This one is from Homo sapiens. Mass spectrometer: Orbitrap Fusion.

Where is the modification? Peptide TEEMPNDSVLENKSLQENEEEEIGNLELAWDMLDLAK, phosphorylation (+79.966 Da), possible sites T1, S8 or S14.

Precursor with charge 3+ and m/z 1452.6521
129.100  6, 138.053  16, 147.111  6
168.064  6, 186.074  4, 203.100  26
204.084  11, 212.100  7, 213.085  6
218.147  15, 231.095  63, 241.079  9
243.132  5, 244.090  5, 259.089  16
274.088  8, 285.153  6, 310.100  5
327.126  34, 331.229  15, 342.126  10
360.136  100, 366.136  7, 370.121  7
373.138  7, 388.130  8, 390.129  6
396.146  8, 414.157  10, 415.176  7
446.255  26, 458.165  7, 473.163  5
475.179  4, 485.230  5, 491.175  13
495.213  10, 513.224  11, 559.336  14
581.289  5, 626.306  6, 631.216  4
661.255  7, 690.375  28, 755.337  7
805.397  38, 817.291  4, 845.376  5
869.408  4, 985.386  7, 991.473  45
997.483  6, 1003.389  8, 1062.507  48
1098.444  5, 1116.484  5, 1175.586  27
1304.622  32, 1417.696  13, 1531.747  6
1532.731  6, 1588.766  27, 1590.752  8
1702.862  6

The ions b9 at 1003.389 and b10 at 1116.484 fit S14 and not S8. Evidence: b2 at 231.095, b3 at 360.136 and b4 at 491.175. Fits S14. Does not fit T1. Assigned site S14: TEEMPNDSVLENKS[Phospho]LQENEEEEIGNLELAWDMLDLAK.

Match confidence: 0.95
What each peak is: b3 (360.136) | b2 (231.095) | y9 (1062.507) | y8 (991.473) | y7 (805.397) | int. PND (327.126) | y11 (1304.622) | y6 (690.375) | y10 (1175.586) | y14 (1588.766) | a2 (203.100) | y4 (446.255) | int. EE (259.089) | y3 (331.229) | y2 (218.147) | y5 (559.336) | b4 (491.175) | y12 (1417.696) | int. PNDSV (513.224) | int. PNDS (414.157) | b3-H2O (342.126) | int. EE-H2O (241.079) | int. EEE (388.130) | b9 (1003.389) | int. PN (212.100) | int. MPND (458.165) | int. EEE-H2O (370.121) | b9-H2O (985.386) | y1 (147.111) | y1-H2O (129.100) | int. IGN (285.153) | int. PNDSVL (626.306) | y13 M+1 (1532.731) | b2-H2O (213.085) | int. EEM (390.129) | y13 (1531.747) | b10 (1116.484) | b4-H2O (473.163) | int. LE (243.132) | int. EN (244.090) | int. LQEN (485.230) | b10-H2O (1098.444) | int. DMLD (475.179) | b7 (817.291)